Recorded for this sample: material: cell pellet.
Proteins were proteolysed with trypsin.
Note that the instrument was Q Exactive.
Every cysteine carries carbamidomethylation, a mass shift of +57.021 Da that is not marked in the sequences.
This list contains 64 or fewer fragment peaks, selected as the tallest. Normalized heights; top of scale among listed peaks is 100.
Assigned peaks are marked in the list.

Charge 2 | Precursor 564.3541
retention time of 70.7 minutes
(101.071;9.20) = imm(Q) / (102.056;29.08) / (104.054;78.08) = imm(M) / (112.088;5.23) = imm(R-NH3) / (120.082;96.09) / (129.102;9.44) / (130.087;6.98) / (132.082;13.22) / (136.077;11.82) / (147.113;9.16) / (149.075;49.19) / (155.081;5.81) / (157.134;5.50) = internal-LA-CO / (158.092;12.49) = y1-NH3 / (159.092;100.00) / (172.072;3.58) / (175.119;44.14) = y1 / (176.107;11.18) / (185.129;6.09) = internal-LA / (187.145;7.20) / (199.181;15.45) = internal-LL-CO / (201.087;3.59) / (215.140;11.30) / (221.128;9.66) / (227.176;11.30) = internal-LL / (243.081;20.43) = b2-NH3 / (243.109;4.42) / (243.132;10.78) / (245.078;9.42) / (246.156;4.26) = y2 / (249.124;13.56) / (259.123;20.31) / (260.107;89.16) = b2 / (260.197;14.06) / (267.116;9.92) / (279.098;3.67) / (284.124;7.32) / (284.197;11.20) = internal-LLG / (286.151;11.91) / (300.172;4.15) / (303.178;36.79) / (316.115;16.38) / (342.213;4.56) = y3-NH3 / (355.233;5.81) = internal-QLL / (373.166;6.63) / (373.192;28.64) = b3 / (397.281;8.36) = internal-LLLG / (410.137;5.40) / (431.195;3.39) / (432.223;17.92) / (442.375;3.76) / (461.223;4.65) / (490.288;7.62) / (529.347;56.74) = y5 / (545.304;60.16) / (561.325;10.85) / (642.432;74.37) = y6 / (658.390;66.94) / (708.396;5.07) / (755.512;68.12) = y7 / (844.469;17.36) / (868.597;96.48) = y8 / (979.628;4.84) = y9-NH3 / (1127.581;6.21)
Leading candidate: MQLLLGILAR [99%]
Theoretical neutral mass: 1126.6896 Da
Precursor mass error: +3.6 ppm
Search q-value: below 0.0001
Protein match: ATP-dependent RNA helicase RhlB (Modular protein) (FUT82_12175, A0A0B7GRH9)
Residues: 231-240